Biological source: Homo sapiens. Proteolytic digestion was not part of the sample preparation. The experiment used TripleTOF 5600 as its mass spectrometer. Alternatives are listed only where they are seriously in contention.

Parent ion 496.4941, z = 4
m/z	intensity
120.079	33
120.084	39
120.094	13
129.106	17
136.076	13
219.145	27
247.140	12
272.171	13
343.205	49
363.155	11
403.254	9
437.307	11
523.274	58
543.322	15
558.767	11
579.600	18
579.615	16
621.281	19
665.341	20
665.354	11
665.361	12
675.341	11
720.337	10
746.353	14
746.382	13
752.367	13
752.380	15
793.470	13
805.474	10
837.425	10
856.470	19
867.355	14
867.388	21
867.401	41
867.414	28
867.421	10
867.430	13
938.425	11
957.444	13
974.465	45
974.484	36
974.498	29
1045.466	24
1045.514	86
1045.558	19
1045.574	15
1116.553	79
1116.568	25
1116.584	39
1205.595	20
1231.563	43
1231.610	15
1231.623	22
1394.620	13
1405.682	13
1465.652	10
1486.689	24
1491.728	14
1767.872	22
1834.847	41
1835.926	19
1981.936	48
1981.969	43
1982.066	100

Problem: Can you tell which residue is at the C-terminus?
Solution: Alanine, symbol A.

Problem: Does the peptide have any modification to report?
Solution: No, none.

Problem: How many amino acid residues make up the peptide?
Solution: Peptide length = 17 residues.

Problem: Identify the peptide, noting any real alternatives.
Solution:
* FVRFDSDAASQRMEPRA: almost certain

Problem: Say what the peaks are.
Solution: 343.205 is y3 +PRA, 974.484 is y8, 1045.514 is y9 +A, 523.274 is y9++, 1116.553 is y10 +A, 558.767 is y10++, 1231.563 is y11 +D, 579.615 is y15+++, 1835.926 is y16 +V, 247.140 is b2 +FV, 403.254 is b3 +R, 665.341 is b5 +FD, 752.367 is b6 +S, 867.401 is b7 +D, 938.425 is b8 +A, 957.444 is y8-NH3, 219.145 is a2, 120.079 is immonium F

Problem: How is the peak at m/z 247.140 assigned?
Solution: Assignment for m/z 247.140: b2, i.e. the first 2 residues (FV), charge 1+.

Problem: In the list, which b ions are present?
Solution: b2, b3, b5, b6, b7 and b8.

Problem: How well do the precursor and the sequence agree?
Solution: We calculate m/z 496.4930, so the error is +2.2 ppm.